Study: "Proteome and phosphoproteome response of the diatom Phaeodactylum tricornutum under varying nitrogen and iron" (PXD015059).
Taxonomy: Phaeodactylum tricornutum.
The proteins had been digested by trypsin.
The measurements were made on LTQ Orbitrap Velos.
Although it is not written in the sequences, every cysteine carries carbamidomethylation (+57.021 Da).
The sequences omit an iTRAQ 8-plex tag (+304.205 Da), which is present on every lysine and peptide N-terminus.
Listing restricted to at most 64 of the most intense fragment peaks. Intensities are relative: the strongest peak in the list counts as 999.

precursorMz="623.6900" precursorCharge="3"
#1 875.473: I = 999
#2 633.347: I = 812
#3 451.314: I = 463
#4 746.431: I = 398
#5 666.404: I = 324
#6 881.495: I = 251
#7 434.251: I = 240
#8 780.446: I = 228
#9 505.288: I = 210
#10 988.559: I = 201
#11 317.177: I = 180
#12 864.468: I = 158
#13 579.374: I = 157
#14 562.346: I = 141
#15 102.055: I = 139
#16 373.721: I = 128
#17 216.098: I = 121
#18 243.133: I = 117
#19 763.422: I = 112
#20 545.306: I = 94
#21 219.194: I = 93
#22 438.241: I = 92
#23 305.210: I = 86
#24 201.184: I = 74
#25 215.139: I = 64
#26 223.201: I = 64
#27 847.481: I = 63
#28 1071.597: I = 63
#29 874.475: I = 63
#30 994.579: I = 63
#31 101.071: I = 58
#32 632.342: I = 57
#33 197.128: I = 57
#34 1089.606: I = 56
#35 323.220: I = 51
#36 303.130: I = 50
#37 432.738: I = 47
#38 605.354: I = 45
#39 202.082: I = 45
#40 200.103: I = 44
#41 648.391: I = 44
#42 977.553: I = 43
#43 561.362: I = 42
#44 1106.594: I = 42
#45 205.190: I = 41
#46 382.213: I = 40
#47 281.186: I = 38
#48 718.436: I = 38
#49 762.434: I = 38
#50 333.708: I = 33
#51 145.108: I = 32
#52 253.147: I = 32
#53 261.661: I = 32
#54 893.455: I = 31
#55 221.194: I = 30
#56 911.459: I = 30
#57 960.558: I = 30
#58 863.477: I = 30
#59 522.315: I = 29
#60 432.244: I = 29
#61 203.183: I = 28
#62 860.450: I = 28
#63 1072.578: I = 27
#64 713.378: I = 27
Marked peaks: 451.314 is y1 +K; 579.374 is y2 +Q; 666.404 is y3 +S; 333.708 is y3++; 780.446 is y4 +N; 881.495 is y5 +T; 994.579 is y6 +I; 434.251 is b1 +E; 505.288 is b2 +A; 633.347 is b3 +Q; 746.431 is b4 +L; 875.473 is b5 +E; 988.559 is b6 +I; 1089.606 is b7 +T; 561.362 is y2-H2O; 562.346 is y2-NH3; 648.391 is y3-H2O; 762.434 is y4-H2O; 763.422 is y4-NH3; 382.213 is y4-NH3++; 863.477 is y5-H2O; 864.468 is y5-NH3; 432.244 is y5-H2O++; 432.738 is y5-NH3++; 977.553 is y6-NH3; 1106.594 is y7-NH3; 1071.597 is b7-H2O; 1072.578 is b7-NH3; 605.354 is a3; 718.436 is a4; 847.481 is a5; 960.558 is a6; 197.128 is internal-IT-H2O; 200.103 is internal-AQ; 202.082 is internal-NS; 215.139 is internal-IT; 216.098 is internal-TN; 243.133 is internal-LE; 303.130 is internal-TNS; 101.071 is immonium Q; 102.055 is immonium E; 305.210 is tag ion
Ranked matches: {"EAQLEITNSQK": "99%"}
Elemental formula: C66[13C]14H137N21[15N]2O27
Intensity explained: 83%
Backbone bonds with an ion: 10 of 10
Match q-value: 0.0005
Taxon: Phaeodactylum tricornutum
Precursor neutral mass: 1868.048 Da